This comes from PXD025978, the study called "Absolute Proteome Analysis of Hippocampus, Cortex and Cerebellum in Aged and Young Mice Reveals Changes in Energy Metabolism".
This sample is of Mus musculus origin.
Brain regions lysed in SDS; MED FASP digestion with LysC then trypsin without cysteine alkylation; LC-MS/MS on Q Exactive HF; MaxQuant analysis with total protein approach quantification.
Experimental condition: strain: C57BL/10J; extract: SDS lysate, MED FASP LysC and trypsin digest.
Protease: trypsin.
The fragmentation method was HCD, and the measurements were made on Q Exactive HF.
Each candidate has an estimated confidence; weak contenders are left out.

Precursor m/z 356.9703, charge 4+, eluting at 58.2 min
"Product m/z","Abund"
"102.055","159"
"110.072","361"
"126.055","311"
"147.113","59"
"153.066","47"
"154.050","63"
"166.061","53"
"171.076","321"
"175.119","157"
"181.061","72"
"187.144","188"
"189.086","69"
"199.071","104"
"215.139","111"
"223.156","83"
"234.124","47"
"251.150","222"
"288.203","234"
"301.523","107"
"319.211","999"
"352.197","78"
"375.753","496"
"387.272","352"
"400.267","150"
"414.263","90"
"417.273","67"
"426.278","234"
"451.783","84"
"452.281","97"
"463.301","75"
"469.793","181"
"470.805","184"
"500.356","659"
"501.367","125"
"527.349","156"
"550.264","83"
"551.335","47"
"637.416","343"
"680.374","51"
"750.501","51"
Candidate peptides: {"LEEILRGLTPRK": "90%"}
PTMs: none
Theoretical neutral mass: 1423.8511 Da
Error: +0.7 ppm
Bonds covered: 5 of 11
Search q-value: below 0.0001
Protein's organism: Mus musculus
Residues the ladder does not order: L1-E3, R6-T9, P10-R11
Assignments:
ion	m/z
y8++	470.805
Imm-E	102.055
y9++	527.349
y3	400.267
a2	215.139
y7++	414.263
y1	147.113